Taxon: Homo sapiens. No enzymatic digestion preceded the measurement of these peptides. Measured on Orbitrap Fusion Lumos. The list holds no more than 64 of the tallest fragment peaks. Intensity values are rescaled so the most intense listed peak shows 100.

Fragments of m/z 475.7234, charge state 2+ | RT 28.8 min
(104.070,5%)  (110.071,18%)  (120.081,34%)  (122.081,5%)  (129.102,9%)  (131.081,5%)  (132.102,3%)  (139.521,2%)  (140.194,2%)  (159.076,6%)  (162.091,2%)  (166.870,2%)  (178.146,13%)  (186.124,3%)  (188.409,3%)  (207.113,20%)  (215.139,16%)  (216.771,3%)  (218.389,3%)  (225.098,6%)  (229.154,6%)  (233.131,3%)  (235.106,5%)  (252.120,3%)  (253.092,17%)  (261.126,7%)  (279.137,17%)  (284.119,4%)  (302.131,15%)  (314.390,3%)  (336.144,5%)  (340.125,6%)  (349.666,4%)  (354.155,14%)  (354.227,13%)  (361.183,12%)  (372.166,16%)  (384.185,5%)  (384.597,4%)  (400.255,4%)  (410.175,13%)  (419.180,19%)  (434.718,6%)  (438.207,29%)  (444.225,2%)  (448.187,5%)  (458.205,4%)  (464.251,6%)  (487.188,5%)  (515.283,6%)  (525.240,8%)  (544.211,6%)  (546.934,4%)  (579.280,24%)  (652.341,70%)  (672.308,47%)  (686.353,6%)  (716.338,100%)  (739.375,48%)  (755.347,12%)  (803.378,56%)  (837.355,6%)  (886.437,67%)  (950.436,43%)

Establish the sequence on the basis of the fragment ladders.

With a charge of 2+, the precursor at m/z 475.7234 amounts to 949.432 Da as a neutral molecule.

y ions: C-terminus first, starting mass water plus a proton (19.018):
y1 132.102: +113.084 = L/I
y2 279.137: +147.035 = M(+15.99)
y4 464.251: +185.114 = possibly G + K
y5 579.280: +115.029 = D
y6 716.338: +137.058 = H
The whole peptide (MH+) lies 234.10 above the last y ion, matching possibly A + Y, or F + S, or H + P

Beginning at a proton (1.007), read the b ions from the N-terminus:
b2 235.106: +234.099 = possibly A + Y, or F + S, or H + P
b3 372.166: +137.060 = H
b4 487.188: +115.022 = D
b5 544.211: +57.023 = G
b6 672.308: +128.097 = K
Delta mass, final b ion to full peptide (MH+ minus water): 260.12 = possibly L/I + M(+15.99), or P + Y

That gives <234.099>HDGKM(ox)L; these steps do not settle the rest. L stands for leucine or isoleucine, which have the same mass.

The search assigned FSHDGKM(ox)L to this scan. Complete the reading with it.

234.099 = FS (calculated 234.100)
Whole peptide: calculated 949.433 Da, measured 949.432.

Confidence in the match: 99%
Peak labels: 132.102 = y1, 279.137 = y2, 464.251 = y4, 579.280 = y5, 716.338 = y6, 235.106 = b2, 372.166 = b3, 487.188 = b4, 544.211 = b5, 672.308 = b6, 410.175 = b7(2+), 215.139 = y2-CH4SO, 261.126 = y2-H2O, 400.255 = y4-CH4SO, 515.283 = y5-CH4SO, 652.341 = y6-CH4SO, 349.666 = y6-H2O(2+), 739.375 = y7-CH4SO, 354.155 = b3-H2O, 755.347 = b7-CH4SO, 207.113 = a2, 950.436 = precursor, 186.124 = internal GK, 225.098 = internal SH, 253.092 = internal HD, 340.125 = internal SHD, 438.207 = internal HDGK, 448.187 = internal DGKM(ox), 110.071 = imm. H, 120.081 = imm. F